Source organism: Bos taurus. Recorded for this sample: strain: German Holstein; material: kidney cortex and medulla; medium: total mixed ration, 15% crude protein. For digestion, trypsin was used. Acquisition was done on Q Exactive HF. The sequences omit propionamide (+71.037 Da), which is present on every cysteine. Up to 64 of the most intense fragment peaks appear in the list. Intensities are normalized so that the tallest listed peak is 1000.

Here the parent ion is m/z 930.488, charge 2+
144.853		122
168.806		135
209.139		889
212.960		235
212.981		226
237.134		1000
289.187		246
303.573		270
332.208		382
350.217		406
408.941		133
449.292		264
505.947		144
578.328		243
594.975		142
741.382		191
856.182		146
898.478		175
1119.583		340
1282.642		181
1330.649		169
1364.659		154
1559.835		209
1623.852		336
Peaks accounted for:
mz,ion
209.139,a2
237.134,b2
289.187,y3
332.208,b3-H2O
350.217,b3
578.328,b5
1119.583,y10
1282.642,y11
1559.835,y14-CH4SO
1623.852,y14
Interpretation: HVLVEYPM[+15.9949]TLSWVAAK, probability 0.90
Formula: C87H134N20O23S; Theoretical neutral mass: 1858.9651 Da; Cleavages seen: 5 of 15; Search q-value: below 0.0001; Taxon: Bos taurus; Observed mass: 1858.961 Da; Residues the ladder does not order: H1-V2, V4-E5, P7-V13, A14-K16